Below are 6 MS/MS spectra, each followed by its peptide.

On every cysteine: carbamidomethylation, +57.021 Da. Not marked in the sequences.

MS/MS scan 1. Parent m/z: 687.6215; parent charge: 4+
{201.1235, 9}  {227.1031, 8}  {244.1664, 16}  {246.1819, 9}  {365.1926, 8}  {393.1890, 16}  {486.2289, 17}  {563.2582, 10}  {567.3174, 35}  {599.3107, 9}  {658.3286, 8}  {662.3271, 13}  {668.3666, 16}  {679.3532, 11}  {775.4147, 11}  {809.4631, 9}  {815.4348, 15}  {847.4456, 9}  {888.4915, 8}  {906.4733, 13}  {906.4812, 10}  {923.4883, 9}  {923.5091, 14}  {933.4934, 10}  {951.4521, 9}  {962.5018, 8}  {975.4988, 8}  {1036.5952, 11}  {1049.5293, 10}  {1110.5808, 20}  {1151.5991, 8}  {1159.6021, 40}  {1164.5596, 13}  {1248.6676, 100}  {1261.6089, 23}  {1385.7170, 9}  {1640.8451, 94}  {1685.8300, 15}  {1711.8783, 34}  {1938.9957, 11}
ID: RKPADLQNLAPGTHPPFITFNGEVK
ID confidence: 90%
Modified residues: none
Chemical formula: C125H195N35O35
Monoisotopic mass: 2746.4555 Da
Intensity explained: 47%
Ion assignments:
{201.1235, 9}[none]  {227.1031, 8}[none]  {244.1664, 16}[none]  {246.1819, 9}[y2]  {365.1926, 8}[none]  {393.1890, 16}[int(PGTH)]  {486.2289, 17}[none]  {563.2582, 10}[none]  {567.3174, 35}[none]  {599.3107, 9}[none]  {658.3286, 8}[none]  {662.3271, 13}[none]  {668.3666, 16}[none]  {679.3532, 11}[none]  {775.4147, 11}[none]  {809.4631, 9}[b7]  {815.4348, 15}[none]  {847.4456, 9}[b16++]  {888.4915, 8}[none]  {906.4733, 13}[none]  {906.4812, 10}[b8-NH3]  {923.4883, 9}[none]  {923.5091, 14}[b8]  {933.4934, 10}[none]  {951.4521, 9}[none]  {962.5018, 8}[none]  {975.4988, 8}[none]  {1036.5952, 11}[b9]  {1049.5293, 10}[none]  {1110.5808, 20}[none]  {1151.5991, 8}[y10]  {1159.6021, 40}[none]  {1164.5596, 13}[none]  {1248.6676, 100}[y11]  {1261.6089, 23}[none]  {1385.7170, 9}[y12]  {1640.8451, 94}[y15]  {1685.8300, 15}[none]  {1711.8783, 34}[y16]  {1938.9957, 11}[y18]

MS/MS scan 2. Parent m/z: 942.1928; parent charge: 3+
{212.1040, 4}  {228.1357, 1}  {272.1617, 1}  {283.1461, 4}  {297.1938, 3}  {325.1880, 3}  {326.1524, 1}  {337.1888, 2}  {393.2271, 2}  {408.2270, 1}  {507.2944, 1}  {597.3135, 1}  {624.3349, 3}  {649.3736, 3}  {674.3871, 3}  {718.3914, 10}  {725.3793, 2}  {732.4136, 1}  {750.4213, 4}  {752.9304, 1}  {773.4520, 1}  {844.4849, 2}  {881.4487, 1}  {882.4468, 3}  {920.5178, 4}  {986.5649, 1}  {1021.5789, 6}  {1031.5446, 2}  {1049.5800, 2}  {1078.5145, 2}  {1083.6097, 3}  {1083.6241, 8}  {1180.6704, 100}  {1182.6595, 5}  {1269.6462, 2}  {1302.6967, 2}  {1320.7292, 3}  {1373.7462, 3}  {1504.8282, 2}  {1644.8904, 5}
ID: AVTPPMPLLTPTTPGGLPPAAAVAAAAATAK
ID confidence: 90%
Modified residues: none
Chemical formula: C128H214N32O37S
Monoisotopic mass: 2823.5568 Da
Intensity explained: 74%
Ion assignments:
{212.1040, 4}[int(PGG)]  {228.1357, 1}[int(GGL)]  {272.1617, 1}[b3]  {283.1461, 4}[none]  {297.1938, 3}[none]  {325.1880, 3}[int(PGGL)]  {326.1524, 1}[int(PPM)]  {337.1888, 2}[int(PPAA)]  {393.2271, 2}[none]  {408.2270, 1}[int(PPAAA)]  {507.2944, 1}[int(PPAAAV)]  {597.3135, 1}[b6]  {624.3349, 3}[none]  {649.3736, 3}[int(PPMPLL)]  {674.3871, 3}[y8]  {718.3914, 10}[none]  {725.3793, 2}[none]  {732.4136, 1}[none]  {750.4213, 4}[none]  {752.9304, 1}[y18++]  {773.4520, 1}[y9]  {844.4849, 2}[y10]  {881.4487, 1}[none]  {882.4468, 3}[none]  {920.5178, 4}[b9]  {986.5649, 1}[y12]  {1021.5789, 6}[b10]  {1031.5446, 2}[none]  {1049.5800, 2}[none]  {1078.5145, 2}[none]  {1083.6097, 3}[y13]  {1083.6241, 8}[none]  {1180.6704, 100}[y14]  {1182.6595, 5}[none]  {1269.6462, 2}[none]  {1302.6967, 2}[b13-H2O]  {1320.7292, 3}[b13]  {1373.7462, 3}[none]  {1504.8282, 2}[y18]  {1644.8904, 5}[b17]

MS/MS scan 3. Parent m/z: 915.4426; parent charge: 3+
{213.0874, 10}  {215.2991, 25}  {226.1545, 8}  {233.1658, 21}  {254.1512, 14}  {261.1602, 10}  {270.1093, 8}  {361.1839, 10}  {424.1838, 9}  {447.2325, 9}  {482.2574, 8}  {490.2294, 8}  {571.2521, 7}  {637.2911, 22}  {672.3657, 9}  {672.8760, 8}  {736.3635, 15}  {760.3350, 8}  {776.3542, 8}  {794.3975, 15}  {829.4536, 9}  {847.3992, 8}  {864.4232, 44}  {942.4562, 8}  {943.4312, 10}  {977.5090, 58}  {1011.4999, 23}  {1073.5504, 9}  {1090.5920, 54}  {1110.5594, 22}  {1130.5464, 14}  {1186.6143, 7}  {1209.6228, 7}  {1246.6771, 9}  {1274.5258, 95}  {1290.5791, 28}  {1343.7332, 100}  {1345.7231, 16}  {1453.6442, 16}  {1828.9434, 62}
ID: QTQTFSTYSDNQPGVLIQVFEGER
ID confidence: 90%
Modified residues: none
Chemical formula: C120H182N32O42
Monoisotopic mass: 2743.3089 Da
Intensity explained: 44%
Ion assignments:
{213.0874, 10}[b2-NH3]  {215.2991, 25}[none]  {226.1545, 8}[none]  {233.1658, 21}[none]  {254.1512, 14}[int(PGV)]  {261.1602, 10}[none]  {270.1093, 8}[none]  {361.1839, 10}[y3]  {424.1838, 9}[none]  {447.2325, 9}[none]  {482.2574, 8}[none]  {490.2294, 8}[y4]  {571.2521, 7}[none]  {637.2911, 22}[y5]  {672.3657, 9}[y12++]  {672.8760, 8}[none]  {736.3635, 15}[y6]  {760.3350, 8}[none]  {776.3542, 8}[b7-H2O]  {794.3975, 15}[none]  {829.4536, 9}[none]  {847.3992, 8}[y7-NH3]  {864.4232, 44}[y7]  {942.4562, 8}[none]  {943.4312, 10}[none]  {977.5090, 58}[y8]  {1011.4999, 23}[none]  {1073.5504, 9}[none]  {1090.5920, 54}[y9]  {1110.5594, 22}[none]  {1130.5464, 14}[none]  {1186.6143, 7}[none]  {1209.6228, 7}[none]  {1246.6771, 9}[y11]  {1274.5258, 95}[none]  {1290.5791, 28}[none]  {1343.7332, 100}[y12]  {1345.7231, 16}[none]  {1453.6442, 16}[none]  {1828.9434, 62}[none]

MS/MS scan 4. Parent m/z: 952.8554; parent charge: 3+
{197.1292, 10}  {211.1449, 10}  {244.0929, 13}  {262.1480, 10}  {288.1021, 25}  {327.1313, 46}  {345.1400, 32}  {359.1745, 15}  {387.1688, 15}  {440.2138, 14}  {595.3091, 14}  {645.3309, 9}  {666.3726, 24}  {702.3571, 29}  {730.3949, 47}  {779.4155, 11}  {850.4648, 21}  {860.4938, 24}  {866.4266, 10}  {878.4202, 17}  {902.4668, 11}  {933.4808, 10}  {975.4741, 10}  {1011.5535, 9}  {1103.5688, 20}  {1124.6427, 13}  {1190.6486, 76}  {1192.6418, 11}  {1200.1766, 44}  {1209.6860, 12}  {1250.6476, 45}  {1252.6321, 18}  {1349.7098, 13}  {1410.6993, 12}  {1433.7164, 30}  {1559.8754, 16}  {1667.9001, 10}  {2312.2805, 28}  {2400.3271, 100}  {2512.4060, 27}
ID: DAGTISGLNVLRIINEPTAAAIAYGLDK
ID confidence: 90%
Modified residues: none
Chemical formula: C126H210N34O41
Monoisotopic mass: 2855.5393 Da
Intensity explained: 39%
Ion assignments:
{197.1292, 10}[none]  {211.1449, 10}[none]  {244.0929, 13}[b3]  {262.1480, 10}[none]  {288.1021, 25}[none]  {327.1313, 46}[b4-H2O]  {345.1400, 32}[b4]  {359.1745, 15}[none]  {387.1688, 15}[none]  {440.2138, 14}[b5-H2O]  {595.3091, 14}[y5]  {645.3309, 9}[none]  {666.3726, 24}[none]  {702.3571, 29}[none]  {730.3949, 47}[none]  {779.4155, 11}[y7]  {850.4648, 21}[y8]  {860.4938, 24}[none]  {866.4266, 10}[none]  {878.4202, 17}[none]  {902.4668, 11}[none]  {933.4808, 10}[none]  {975.4741, 10}[none]  {1011.5535, 9}[none]  {1103.5688, 20}[none]  {1124.6427, 13}[none]  {1190.6486, 76}[y12]  {1192.6418, 11}[none]  {1200.1766, 44}[y23++]  {1209.6860, 12}[none]  {1250.6476, 45}[none]  {1252.6321, 18}[none]  {1349.7098, 13}[none]  {1410.6993, 12}[none]  {1433.7164, 30}[y14]  {1559.8754, 16}[none]  {1667.9001, 10}[none]  {2312.2805, 28}[y22]  {2400.3271, 100}[none]  {2512.4060, 27}[y24]

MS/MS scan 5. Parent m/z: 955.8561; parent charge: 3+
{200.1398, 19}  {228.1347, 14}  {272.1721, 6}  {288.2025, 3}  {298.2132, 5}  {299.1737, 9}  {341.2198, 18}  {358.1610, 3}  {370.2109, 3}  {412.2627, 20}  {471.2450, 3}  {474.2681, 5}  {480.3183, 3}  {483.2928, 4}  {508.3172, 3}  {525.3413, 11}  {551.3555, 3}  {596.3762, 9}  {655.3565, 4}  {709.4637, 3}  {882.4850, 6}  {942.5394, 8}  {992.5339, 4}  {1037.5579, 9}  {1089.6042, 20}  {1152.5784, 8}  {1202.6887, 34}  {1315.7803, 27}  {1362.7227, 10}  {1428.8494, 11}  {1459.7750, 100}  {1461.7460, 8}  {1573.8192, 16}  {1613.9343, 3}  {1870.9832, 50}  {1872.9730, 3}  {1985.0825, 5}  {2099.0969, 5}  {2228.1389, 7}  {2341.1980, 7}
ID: NILAILEDLPSLNPPIDHLCELLPR
ID confidence: 99%
Modified residues: only the fixed ones
Chemical formula: C129H213N33O38S
Monoisotopic mass: 2864.5470 Da
Intensity explained: 61%
Ion assignments:
{200.1398, 19}[a2]  {228.1347, 14}[b2]  {272.1721, 6}[y2]  {288.2025, 3}[none]  {298.2132, 5}[int(ILA)]  {299.1737, 9}[none]  {341.2198, 18}[b3]  {358.1610, 3}[int(LED)]  {370.2109, 3}[none]  {412.2627, 20}[none]  {471.2450, 3}[int(ILED)]  {474.2681, 5}[none]  {480.3183, 3}[none]  {483.2928, 4}[none]  {508.3172, 3}[b5-NH3]  {525.3413, 11}[b5]  {551.3555, 3}[none]  {596.3762, 9}[none]  {655.3565, 4}[none]  {709.4637, 3}[none]  {882.4850, 6}[b8]  {942.5394, 8}[none]  {992.5339, 4}[y17++]  {1037.5579, 9}[y8]  {1089.6042, 20}[none]  {1152.5784, 8}[y9]  {1202.6887, 34}[none]  {1315.7803, 27}[none]  {1362.7227, 10}[y11]  {1428.8494, 11}[none]  {1459.7750, 100}[y12]  {1461.7460, 8}[none]  {1573.8192, 16}[y13]  {1613.9343, 3}[none]  {1870.9832, 50}[y16]  {1872.9730, 3}[none]  {1985.0825, 5}[none]  {2099.0969, 5}[y18]  {2228.1389, 7}[y19]  {2341.1980, 7}[none]

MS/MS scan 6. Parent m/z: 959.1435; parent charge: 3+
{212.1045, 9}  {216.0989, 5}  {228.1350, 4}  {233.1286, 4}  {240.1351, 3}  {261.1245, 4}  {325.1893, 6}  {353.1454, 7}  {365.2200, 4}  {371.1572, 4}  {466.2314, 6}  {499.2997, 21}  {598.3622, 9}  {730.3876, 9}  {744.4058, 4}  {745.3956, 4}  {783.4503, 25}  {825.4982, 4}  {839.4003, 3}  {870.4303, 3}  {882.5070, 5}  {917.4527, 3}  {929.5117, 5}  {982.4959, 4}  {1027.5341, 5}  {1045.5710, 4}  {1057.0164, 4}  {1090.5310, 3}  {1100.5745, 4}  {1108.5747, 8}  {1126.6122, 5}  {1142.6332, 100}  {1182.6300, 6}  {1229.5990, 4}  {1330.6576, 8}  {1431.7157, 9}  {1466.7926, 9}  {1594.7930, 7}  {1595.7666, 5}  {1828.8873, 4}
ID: QSATLYVGNLSFYTTEEQVHELFAK
ID confidence: 90%
Modified residues: none
Chemical formula: C131H195N31O42
Monoisotopic mass: 2874.4076 Da
Intensity explained: 16%
Ion assignments:
{212.1045, 9}[none]  {216.0989, 5}[b2]  {228.1350, 4}[none]  {233.1286, 4}[none]  {240.1351, 3}[none]  {261.1245, 4}[none]  {325.1893, 6}[none]  {353.1454, 7}[none]  {365.2200, 4}[y3]  {371.1572, 4}[b4-NH3]  {466.2314, 6}[none]  {499.2997, 21}[none]  {598.3622, 9}[none]  {730.3876, 9}[none]  {744.4058, 4}[y6]  {745.3956, 4}[b7-H2O]  {783.4503, 25}[none]  {825.4982, 4}[none]  {839.4003, 3}[none]  {870.4303, 3}[none]  {882.5070, 5}[none]  {917.4527, 3}[none]  {929.5117, 5}[none]  {982.4959, 4}[none]  {1027.5341, 5}[none]  {1045.5710, 4}[none]  {1057.0164, 4}[y18++]  {1090.5310, 3}[none]  {1100.5745, 4}[y9]  {1108.5747, 8}[none]  {1126.6122, 5}[none]  {1142.6332, 100}[none]  {1182.6300, 6}[none]  {1229.5990, 4}[none]  {1330.6576, 8}[y11]  {1431.7157, 9}[y12]  {1466.7926, 9}[none]  {1594.7930, 7}[y13]  {1595.7666, 5}[none]  {1828.8873, 4}[y15]

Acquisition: The specimen is from Danio rerio. The study asks how Notch signaling affects bone regeneration after mandibular injury in zebrafish, using pharmacological Notch inhibition and conditional transgenic Notch stimulation. Proteomics of the regenerating mandible tissue was used to examine how Notch shapes the metabolic landscape of the callus. Protein cleavage by trypsin. The data come from Q Exactive HF. Multiply charged fragments may be listed at their singly charged m/z, since the data were charge-deconvoluted.